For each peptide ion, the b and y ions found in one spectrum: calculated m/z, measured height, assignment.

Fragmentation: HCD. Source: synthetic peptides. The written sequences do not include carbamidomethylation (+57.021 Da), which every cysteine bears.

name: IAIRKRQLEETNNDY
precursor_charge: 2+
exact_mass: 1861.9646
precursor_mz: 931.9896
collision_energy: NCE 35
mz_values: [182.081, 185.128, 297.108, 433.788, 454.314, 490.330, 554.851, 582.409, 619.372, 626.242, 669.896, 726.918, 738.510, 783.939, 839.929, 841.453, 875.448, 1108.695, 1281.571, 1409.666]
intensity_values: [1, 7, 2, 2, 7, 2, 14, 3, 16, 1, 2, 7, 3, 11, 1, 100, 1, 2, 2, 3]
assignment: ["y1", "b2", "y2", "b7++", "b4", "b8++", "b9++", "b5", "b10++", "y5", "b11++", "b12++", "b6", "b13++", "y13++", "b14++", "y14++", "b9", "y10", "y11"]

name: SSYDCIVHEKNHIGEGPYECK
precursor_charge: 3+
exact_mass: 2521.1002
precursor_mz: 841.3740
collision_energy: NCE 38
mz_values: [147.113, 175.071, 307.143, 338.135, 436.186, 453.162, 470.197, 599.249, 613.192, 696.302, 726.276, 735.825, 753.324, 780.859, 849.389, 882.366, 885.399, 898.923, 939.388, 955.465, 962.436, 1035.480, 1052.472, 1091.446, 1108.489, 1189.531, 1303.574, 1431.669]
intensity_values: [24, 28, 100, 4, 17, 30, 12, 9, 13, 37, 4, 8, 57, 3, 19, 10, 3, 9, 93, 3, 12, 4, 25, 8, 3, 15, 4, 4]
assignment: ["y1", "b2", "y2", "b3", "y3", "b4", "y8++", "y4", "b5", "y5", "b6", "b12++", "y6", "y13++", "y14++", "y7", "b15++", "y15++", "y8", "y16++", "b17++", "y17++", "y9", "b9", "b19++", "y10", "y11", "y12"]

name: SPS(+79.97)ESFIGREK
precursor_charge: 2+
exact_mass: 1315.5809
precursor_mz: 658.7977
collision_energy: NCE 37
mz_values: [147.113, 185.092, 276.155, 301.685, 375.219, 418.735, 432.257, 489.278, 602.362, 749.430, 836.462, 965.505, 1132.503]
intensity_values: [14, 54, 7, 5, 5, 6, 5, 100, 78, 63, 85, 89, 3]
assignment: ["y1", "b2", "y2", "y5++", "y6++", "y7++", "y3", "y4", "y5", "y6", "y7", "y8", "y9"]

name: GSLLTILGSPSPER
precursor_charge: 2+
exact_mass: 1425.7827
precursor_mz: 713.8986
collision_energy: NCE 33
mz_values: [175.119, 258.145, 371.229, 401.214, 472.277, 478.264, 488.246, 585.299, 672.331, 698.445, 729.353, 842.437, 955.521, 1056.568, 1169.652]
intensity_values: [11, 15, 8, 6, 11, 3, 1, 32, 22, 1, 100, 66, 28, 38, 6]
assignment: ["y1", "b3", "b4", "y3", "b5", "y9++", "y4", "y5", "y6", "b7", "y7", "y8", "y9", "y10", "y11"]

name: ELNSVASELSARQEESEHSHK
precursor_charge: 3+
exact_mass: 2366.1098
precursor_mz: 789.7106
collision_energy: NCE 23
mz_values: [147.113, 243.134, 284.172, 357.177, 427.194, 444.209, 508.263, 543.277, 614.314, 633.795, 669.313, 712.829, 769.371, 833.893, 853.380, 877.409, 912.927, 962.461, 1005.977, 1062.999, 1111.009, 1119.541]
intensity_values: [2, 10, 2, 5, 2, 4, 4, 4, 2, 2, 3, 8, 9, 7, 2, 29, 100, 19, 18, 34, 2, 1]
assignment: ["y1", "b2", "y2", "b3", "y7++", "b4", "y4", "b5", "b6", "y10++", "y11++", "y12++", "y13++", "y14++", "y7", "y15++", "y16++", "y17++", "y18++", "y19++", "b20++", "y20++"]

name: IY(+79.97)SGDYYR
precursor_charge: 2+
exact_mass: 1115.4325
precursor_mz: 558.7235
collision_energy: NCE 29
mz_values: [175.119, 338.182, 357.121, 444.153, 501.246, 616.201, 616.273, 673.294, 760.326, 1003.356]
intensity_values: [6, 4, 40, 5, 19, 2, 3, 17, 100, 53]
assignment: ["y1", "y2", "b2", "b3", "y3", "b5", "y4", "y5", "y6", "y7"]

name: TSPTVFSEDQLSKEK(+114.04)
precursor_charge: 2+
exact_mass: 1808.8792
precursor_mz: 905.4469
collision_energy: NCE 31
mz_values: [189.087, 261.156, 286.140, 387.187, 390.198, 486.256, 518.293, 605.325, 633.324, 712.357, 718.409, 811.407, 846.468, 961.495, 1090.537, 1177.570, 1324.638, 1423.706]
intensity_values: [24, 71, 9, 27, 32, 21, 65, 100, 12, 5, 37, 27, 22, 40, 22, 66, 59, 14]
assignment: ["b2", "y1", "b3", "b4", "y2", "b5", "y3", "y4", "b6", "y11++", "y5", "y13++", "y6", "y7", "y8", "y9", "y10", "y11"]

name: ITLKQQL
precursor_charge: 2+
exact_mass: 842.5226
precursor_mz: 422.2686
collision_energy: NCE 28
mz_values: [132.102, 215.139, 388.219, 516.314, 584.377, 629.398, 712.435, 730.446]
intensity_values: [18, 59, 18, 53, 12, 100, 18, 100]
assignment: ["y1", "b2", "y3", "y4", "b5", "y5", "b6", "y6"]

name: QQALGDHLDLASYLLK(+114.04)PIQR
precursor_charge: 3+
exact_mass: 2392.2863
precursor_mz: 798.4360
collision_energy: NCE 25
mz_values: [175.119, 257.124, 378.230, 434.772, 491.314, 513.314, 572.846, 581.796, 625.312, 706.844, 755.452, 763.386, 819.928, 868.536, 940.997, 977.031, 981.620, 1033.573, 1069.092, 1144.684, 1162.585, 1231.716, 1412.680]
intensity_values: [7, 4, 6, 18, 11, 100, 6, 8, 11, 13, 55, 22, 5, 50, 29, 12, 19, 12, 21, 6, 9, 9, 6]
assignment: ["y1", "b2", "y5++", "y6++", "y7++", "y4", "y8++", "b11++", "b12++", "b13++", "y5", "b14++", "b15++", "y6", "b16++", "y16++", "y7", "y17++", "y18++", "y8", "b11", "y9", "b13"]